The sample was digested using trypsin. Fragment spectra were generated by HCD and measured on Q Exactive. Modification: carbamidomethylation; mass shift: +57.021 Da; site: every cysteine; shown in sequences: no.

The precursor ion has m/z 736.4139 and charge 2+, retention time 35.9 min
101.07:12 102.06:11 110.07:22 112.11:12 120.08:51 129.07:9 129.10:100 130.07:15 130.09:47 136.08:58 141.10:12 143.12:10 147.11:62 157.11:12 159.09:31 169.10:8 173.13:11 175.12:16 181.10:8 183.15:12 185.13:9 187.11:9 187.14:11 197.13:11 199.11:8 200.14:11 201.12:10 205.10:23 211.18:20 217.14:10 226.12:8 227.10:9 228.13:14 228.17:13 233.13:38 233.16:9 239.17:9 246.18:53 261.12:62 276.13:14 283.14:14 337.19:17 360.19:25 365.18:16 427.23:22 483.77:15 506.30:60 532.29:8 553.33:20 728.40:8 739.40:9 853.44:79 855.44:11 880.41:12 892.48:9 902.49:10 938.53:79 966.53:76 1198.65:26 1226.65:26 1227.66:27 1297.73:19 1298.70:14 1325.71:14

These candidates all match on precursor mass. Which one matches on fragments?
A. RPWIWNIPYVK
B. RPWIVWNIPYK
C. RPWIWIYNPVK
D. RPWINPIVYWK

A fits best. How many b and y ions match? 12 for A, 3 for B, 6 for C and 3 for D.

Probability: 99%
Ions assigned:
129.10 → y1-H2O
130.09 → y1-NH3
136.08 → immonium Y
147.11 → y1
159.09 → immonium W
200.14 → internal-NI-CO
228.13 → internal-NI
228.17 → y2-H2O
233.13 → internal-PY-CO
246.18 → y2
261.12 → internal-PY
360.19 → internal-PYV
427.23 → b6²⁺
483.77 → b7²⁺
506.30 → y4
532.29 → b8²⁺
553.33 → b4
739.40 → b5
853.44 → b6
938.53 → a7
966.53 → b7
1198.65 → a9
1226.65 → b9
1227.66 → b9 M+1
1298.70 → y10-NH3
1325.71 → b10